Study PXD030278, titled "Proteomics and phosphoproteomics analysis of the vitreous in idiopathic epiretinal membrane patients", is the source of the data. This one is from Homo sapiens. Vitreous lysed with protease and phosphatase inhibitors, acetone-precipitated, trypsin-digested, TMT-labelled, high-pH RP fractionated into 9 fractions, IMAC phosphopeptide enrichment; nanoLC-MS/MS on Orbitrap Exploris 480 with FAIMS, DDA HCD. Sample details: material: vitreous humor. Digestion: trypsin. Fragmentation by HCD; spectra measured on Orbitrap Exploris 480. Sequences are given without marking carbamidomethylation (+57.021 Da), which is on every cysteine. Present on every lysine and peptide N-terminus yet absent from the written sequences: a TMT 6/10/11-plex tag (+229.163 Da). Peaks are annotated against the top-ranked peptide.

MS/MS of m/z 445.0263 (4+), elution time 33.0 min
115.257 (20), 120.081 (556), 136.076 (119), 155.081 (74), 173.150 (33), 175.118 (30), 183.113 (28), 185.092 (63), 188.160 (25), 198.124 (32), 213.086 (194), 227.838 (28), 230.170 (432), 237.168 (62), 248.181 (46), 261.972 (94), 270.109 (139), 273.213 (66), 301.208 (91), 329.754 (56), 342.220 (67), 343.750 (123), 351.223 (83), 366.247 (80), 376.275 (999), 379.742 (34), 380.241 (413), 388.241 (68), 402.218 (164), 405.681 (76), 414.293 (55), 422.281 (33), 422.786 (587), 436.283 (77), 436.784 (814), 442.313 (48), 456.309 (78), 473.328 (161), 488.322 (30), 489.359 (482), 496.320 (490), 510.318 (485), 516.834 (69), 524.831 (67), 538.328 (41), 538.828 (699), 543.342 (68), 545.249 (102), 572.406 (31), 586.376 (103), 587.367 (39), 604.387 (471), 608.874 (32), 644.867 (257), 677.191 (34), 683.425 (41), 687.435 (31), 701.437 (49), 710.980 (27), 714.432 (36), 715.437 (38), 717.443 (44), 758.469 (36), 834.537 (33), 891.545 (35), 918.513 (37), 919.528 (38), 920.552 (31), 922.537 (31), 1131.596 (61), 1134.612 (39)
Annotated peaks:
* 376.275 = y1 +K
* 489.359 = y2 +L
* 604.387 = y3 +D
* 701.437 = y4 +P
* 351.223 = y4^2
* 402.218 = b2 +GD
* 380.241 = b3^2 +K
* 436.784 = b4^2 +L
* 510.318 = b5^2 +F
* 538.828 = b6^2 +G
* 644.867 = b8^2 +PD
* 586.376 = y3-H2O
* 683.425 = y4-H2O
* 342.220 = y4-H2O^2
* 155.081 = int GP
* 185.092 = int PD-CO
* 213.086 = int PD
* 270.109 = int GPD
* 120.081 = imm F
* 230.170 = tag ion
Proposed peptide: GDKLFGPDLK
Posterior probability: 99%
Formula: C74[13C]12H140N15[15N]3O21; Theoretical neutral mass: 1776.0754 Da; Error: +0.4 ppm; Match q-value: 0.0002; Protein match: Alpha-2-antiplasmin (SERPINF2, P08697); Species: Homo sapiens; Order not fixed by the main ion series: G1-D2